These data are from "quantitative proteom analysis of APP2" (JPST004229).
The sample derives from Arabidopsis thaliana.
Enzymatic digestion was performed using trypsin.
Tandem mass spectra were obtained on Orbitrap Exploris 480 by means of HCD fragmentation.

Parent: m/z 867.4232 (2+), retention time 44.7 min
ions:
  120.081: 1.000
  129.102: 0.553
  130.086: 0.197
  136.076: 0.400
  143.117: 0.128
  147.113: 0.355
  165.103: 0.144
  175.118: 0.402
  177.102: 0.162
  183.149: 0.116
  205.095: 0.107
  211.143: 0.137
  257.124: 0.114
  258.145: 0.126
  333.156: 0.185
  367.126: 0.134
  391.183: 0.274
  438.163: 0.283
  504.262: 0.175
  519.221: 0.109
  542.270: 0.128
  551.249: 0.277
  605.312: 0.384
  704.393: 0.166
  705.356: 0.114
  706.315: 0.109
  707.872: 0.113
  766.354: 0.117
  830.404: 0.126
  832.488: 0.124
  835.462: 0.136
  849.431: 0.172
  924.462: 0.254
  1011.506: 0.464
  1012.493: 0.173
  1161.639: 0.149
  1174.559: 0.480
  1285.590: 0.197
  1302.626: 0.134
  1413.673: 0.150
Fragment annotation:
| m/z | ion |
|---|---|
| 147.113 | y1 +K |
| 391.183 | y3 +DE |
| 504.262 | y4 +I |
| 605.312 | y5 +T |
| 704.393 | y6 +V |
| 924.462 | y8 +GY |
| 1011.506 | y9 +S |
| 1174.559 | y10 +Y |
| 1302.626 | y11 +Q |
| 130.086 | y1-NH3 |
| 258.145 | y2-H2O |
| 849.431 | y7-H2O |
| 1285.590 | y11-NH3 |
| 1413.673 | y12-NH3 |
| 542.270 | b5-H2O |
| 706.315 | b6-NH3 |
| 129.102 | a2 |
| 177.102 | internal-GF-CO |
| 205.095 | internal-GF |
| 257.124 | internal-QQ |
| 333.156 | internal-GFQ |
| 120.081 | immonium F |
| 136.076 | immonium Y |
Candidates, best first:
1) VGFQQYSGYVTIDEK: almost certain, 99%
Modifications: none; Monoisotopic mass: 1732.8308 Da; Precursor error: +0.6 ppm; Bonds covered: 9 of 14; Order taken from the database: V1-Q4, G8-Y9, D13-E14